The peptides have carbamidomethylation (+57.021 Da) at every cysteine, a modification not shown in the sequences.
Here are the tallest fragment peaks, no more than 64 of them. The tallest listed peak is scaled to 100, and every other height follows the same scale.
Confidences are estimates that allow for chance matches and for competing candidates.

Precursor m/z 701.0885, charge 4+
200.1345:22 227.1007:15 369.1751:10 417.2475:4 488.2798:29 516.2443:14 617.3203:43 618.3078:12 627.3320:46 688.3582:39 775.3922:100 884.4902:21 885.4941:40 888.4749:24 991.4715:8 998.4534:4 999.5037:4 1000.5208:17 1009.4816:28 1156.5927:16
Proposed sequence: NIAMHVAASNPEFLDSSEISAEAIER
Match confidence: 0.90
PTMs: none | Precursor error: -3.2 ppm | Matched intensity: 59% | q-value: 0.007 | Protein: Elongation factor Ts (tsf, Q88MH9) | Location: 168-193 | Protein's organism: Pseudomonas putida | Neutral mass: 2800.325 Da | Residues whose order the peaks leave open: N1-N10, P11-E18, I24-R26
Fragment annotation: 227.10 (int PE), 417.25 (y3), 488.28 (y4), 617.32 (y5), 688.36 (y6), 775.39 (y7), 888.47 (y8), 991.47 (b10-H2O), 999.50 (y9-H2O), 1009.48 (b10)

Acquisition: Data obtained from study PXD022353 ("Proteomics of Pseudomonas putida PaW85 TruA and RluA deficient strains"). Origin (species): Pseudomonas putida KT2440. Experimental condition: strain: PaW85 (KT2440 isogenic); material: whole cells; genotype: wild type; medium: M9 glucose + casamino acids; time: mid-log phase. Digestion enzyme: trypsin. Analysis was carried out on LTQ Orbitrap XL.